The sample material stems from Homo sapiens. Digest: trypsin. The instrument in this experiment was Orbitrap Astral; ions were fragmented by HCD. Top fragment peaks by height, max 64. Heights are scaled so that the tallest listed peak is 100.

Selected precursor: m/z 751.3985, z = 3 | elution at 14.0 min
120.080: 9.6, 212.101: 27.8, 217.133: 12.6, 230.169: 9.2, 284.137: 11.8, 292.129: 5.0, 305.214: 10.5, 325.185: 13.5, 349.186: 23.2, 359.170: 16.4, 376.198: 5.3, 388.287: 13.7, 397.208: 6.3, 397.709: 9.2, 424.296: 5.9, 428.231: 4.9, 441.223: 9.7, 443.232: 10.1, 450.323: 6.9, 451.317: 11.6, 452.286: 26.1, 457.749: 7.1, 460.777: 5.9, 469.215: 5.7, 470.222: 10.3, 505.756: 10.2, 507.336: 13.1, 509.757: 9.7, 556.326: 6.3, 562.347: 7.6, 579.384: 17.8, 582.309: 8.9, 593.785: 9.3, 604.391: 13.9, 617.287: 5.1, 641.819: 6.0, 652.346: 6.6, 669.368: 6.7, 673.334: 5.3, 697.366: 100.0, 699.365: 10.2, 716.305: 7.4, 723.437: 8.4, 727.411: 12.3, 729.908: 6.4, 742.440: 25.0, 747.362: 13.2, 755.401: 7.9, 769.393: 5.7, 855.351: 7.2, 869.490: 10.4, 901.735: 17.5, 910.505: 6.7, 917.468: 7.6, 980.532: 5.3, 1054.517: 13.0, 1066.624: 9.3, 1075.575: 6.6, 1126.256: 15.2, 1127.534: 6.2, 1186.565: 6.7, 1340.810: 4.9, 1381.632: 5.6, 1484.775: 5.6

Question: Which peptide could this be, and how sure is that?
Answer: (+304.21)-FMNPFNMPNLYQK(+304.21)
Assignment confidence: 0.99

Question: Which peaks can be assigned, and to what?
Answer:
ion	m/z
b3	697.366
b1	452.286
y3	742.440
y2	579.384
NPF internal	359.170
PNL internal	325.185
y1	451.317
whole tag	305.214
imm F	120.080
y6	1066.624
y2-NH3	562.347
b7	1186.565
a3	669.368

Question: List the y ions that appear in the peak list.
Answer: y1, y2, y3 and y6.